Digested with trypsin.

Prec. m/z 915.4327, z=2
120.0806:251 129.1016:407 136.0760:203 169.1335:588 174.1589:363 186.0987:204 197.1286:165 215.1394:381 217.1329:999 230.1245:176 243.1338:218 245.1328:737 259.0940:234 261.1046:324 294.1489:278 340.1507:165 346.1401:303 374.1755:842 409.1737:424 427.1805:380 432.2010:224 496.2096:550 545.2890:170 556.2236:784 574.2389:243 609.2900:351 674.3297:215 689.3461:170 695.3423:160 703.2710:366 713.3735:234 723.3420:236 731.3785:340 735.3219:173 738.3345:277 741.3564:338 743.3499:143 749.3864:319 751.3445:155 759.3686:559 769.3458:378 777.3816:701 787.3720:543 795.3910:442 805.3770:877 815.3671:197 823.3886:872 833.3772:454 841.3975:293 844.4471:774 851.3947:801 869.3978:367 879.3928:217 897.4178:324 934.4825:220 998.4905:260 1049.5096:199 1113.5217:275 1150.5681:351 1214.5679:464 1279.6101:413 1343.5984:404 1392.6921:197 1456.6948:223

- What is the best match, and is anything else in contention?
  LMEIETDFLEISDM[+15.9949]K
Chance of being right: 99%

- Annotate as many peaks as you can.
  y2 at 294.1489 | y3 at 409.1737 | y4 at 496.2096 | y5 at 609.2900 | y6 at 738.3345 | y8 at 998.4905 | y9 at 1113.5217 | y10 at 1214.5679 | y11 at 1343.5984 | y12 at 1456.6948 | b2 at 245.1328 | b3 at 374.1755 | y1-H2O at 129.1016 | y10-CH4SO at 1150.5681 | y11-CH4SO at 1279.6101 | y12-CH4SO at 1392.6921 | imm F at 120.0806

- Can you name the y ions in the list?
  y2, y3, y4, y5, y6, y8, y9, y10, y11 and y12.

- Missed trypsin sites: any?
  Missed sites: 0.

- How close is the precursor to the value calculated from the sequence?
  The calculated m/z equals 915.4310; accordingly, the error equals +1.9 ppm.